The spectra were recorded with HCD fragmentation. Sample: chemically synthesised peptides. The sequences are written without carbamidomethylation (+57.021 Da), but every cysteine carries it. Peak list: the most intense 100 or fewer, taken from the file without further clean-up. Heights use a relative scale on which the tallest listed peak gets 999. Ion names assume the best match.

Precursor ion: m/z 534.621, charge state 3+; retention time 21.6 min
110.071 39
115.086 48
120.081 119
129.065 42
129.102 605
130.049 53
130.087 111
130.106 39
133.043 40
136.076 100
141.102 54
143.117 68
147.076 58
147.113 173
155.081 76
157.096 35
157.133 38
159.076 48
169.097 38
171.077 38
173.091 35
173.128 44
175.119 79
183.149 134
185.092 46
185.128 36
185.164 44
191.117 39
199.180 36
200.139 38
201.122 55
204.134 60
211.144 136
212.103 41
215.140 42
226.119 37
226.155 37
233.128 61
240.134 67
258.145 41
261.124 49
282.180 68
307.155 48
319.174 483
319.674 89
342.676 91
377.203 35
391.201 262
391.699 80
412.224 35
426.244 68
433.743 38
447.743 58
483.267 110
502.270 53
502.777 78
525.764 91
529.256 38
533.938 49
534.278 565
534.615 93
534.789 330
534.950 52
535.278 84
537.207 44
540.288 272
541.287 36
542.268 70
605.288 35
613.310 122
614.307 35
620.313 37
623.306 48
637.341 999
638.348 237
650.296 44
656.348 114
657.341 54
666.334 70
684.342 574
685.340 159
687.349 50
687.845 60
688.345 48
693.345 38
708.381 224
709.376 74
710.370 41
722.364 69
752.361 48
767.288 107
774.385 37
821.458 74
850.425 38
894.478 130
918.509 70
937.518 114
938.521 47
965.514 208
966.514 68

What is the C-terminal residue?
The residue is arginine (R).

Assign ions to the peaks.
175.119: y1 | 426.244: y4 | 483.267: y5 | 540.288: y6 | 637.341: y7 | 319.174: y7 2+ | 708.381: y8 | 821.458: y9 | 918.509: y10 | 542.268: b4 | 613.310: b5 | 307.155: b5 2+ | 684.342: b6 | 342.676: b6 2+ | 391.201: b7 2+ | 894.478: b8 | 447.743: b8 2+ | 965.514: b9 | 620.313: y7-NH3 | 666.334: b6-H2O | 656.348: a6 | 937.518: a9 | 141.102: internal-AP-CO | 155.081: internal-PG | 157.133: internal-LA-CO | 169.097: internal-AP | 183.149: internal-PL-CO | 185.128: internal-LA | 211.144: internal-PL | 212.103: internal-PGG | 226.119: internal-APG | 240.134: internal-AAP | 282.180: internal-APL | 319.674: y7 2+ 13C | 391.699: b7 2+ 13C | 541.287: y6 13C | 638.348: y7 13C | 685.340: b6 13C | 938.521: a9 13C | 966.514: b9 13C

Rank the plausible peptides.
QRQEAAPLAPGGPGPR
ID confidence: very high